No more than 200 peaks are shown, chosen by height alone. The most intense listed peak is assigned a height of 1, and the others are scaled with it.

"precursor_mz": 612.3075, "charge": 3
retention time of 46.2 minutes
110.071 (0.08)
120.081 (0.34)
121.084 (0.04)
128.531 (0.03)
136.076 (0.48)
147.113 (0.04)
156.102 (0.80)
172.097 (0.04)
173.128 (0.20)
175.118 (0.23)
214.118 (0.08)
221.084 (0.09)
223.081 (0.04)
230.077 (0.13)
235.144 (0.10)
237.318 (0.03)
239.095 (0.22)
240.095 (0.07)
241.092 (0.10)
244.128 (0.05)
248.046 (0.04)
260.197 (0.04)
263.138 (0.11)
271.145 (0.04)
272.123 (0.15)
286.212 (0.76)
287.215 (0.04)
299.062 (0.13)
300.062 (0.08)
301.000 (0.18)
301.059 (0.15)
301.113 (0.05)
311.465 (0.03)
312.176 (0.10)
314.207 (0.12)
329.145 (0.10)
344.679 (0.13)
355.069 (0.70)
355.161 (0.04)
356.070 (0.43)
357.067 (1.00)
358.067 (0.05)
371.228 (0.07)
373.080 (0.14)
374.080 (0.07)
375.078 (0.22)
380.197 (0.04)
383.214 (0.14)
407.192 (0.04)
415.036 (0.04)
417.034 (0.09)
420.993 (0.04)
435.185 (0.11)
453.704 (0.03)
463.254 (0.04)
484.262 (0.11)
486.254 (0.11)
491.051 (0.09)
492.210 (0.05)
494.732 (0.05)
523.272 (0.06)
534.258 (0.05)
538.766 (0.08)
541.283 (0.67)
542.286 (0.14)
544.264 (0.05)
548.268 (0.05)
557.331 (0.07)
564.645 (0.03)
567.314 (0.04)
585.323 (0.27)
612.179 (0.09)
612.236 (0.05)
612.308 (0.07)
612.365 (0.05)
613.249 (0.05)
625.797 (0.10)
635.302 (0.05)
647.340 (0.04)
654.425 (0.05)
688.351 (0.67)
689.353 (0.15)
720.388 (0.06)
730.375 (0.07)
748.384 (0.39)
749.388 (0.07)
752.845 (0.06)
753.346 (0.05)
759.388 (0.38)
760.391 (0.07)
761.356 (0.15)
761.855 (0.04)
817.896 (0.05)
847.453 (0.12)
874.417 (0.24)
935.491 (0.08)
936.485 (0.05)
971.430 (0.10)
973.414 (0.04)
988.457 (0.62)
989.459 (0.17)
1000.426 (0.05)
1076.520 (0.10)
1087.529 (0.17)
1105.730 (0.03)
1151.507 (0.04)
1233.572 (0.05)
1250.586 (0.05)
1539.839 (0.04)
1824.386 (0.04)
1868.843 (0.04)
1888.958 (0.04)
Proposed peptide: K(lac)LGDVYVNDAFGTAHR 90%
Calculated monoisotopic mass: 1833.9010 Da | Measured neutral mass: 1833.901 Da | Order taken from the database: none
Peak annotations: 286.212: a2 | 541.283: y5 | 688.351: y6 | 988.457: y9 | 136.076: immonium Y | 748.384: b6 | 759.388: y7 | 120.081: immonium F | 585.323: b5 | 874.417: y8 | 175.118: y1 | 173.128: a1 | 1087.529: y10 | 989.459: y9 M+1 | 689.353: y6 M+1 | 761.356: y14(2+) | 272.123: GDV internal | 542.286: y5 M+1 | 383.214: y3 | 344.679: y6(2+) | 230.077: ND internal | 314.207: b2 | 847.453: b7 | 484.262: y4 | 486.254: b4 | 435.185: GDVY internal | 263.138: VY internal | 235.144: VY-CO internal | 1076.520: b9 | 329.145: VND internal | 625.797: y11(2+) | 971.430: y9-NH3 | 312.176: y2 | 110.071: immonium H | 538.766: b9(2+) | 214.118: VN internal | 749.388: b6 M+1 | 612.308: precursor(3+) | 730.375: b6-H2O | 760.391: y7 M+1 | 371.228: b3 | 557.331: a5 | 523.272: y5-H2O | 752.845: y14-NH3(2+) | 720.388: a6 | 544.264: y10(2+) | 1250.586: y11 | 494.732: y9(2+) | 492.210: YVND internal | 301.113: NDA internal | 1233.572: y11-NH3 | 817.896: y15(2+) | 753.346: y14-NH3(2+) M+1 | 287.215: a2 M+1 | 761.855: y14(2+) M+1 | 271.145: y5(2+) | 121.084: immonium F M+1 | 380.197: y7(2+) | 567.314: b5-H2O

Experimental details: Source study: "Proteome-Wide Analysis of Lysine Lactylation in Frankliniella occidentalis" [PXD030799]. Origin (species): Frankliniella sp. BIOUG14947-G11. Proteolysis was carried out with trypsin. Acquisition details: instrument Q Exactive HF, fragmentation HCD.